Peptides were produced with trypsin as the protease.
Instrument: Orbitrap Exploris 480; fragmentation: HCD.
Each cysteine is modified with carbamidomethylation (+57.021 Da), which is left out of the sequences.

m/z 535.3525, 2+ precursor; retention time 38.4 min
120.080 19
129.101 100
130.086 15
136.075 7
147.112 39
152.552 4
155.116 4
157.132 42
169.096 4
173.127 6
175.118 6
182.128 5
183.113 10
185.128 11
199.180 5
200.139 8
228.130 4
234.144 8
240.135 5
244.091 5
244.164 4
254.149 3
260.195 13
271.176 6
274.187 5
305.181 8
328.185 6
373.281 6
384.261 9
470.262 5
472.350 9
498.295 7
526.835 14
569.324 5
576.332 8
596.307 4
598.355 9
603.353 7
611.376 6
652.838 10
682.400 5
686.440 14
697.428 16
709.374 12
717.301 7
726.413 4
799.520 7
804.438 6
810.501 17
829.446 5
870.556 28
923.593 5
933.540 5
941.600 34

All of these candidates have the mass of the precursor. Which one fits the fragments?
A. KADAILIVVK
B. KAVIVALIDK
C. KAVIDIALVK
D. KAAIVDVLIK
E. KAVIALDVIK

Answer: D

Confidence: 0.99
Assignments:
129.101  y1-H2O
130.086  y1-NH3
147.112  y1
157.132  int. AI-CO
182.128  b2-H2O
183.113  b2-NH3
185.128  int. AI
200.139  b2
254.149  b3-NH3
260.195  y2
271.176  b3
328.185  int. IVD
373.281  y3
384.261  b4
472.350  y4
526.835  parent-NH3 2+
598.355  b6
686.440  y6
697.428  b7
799.520  y7
810.501  b8
870.556  y8
923.593  b9
941.600  y9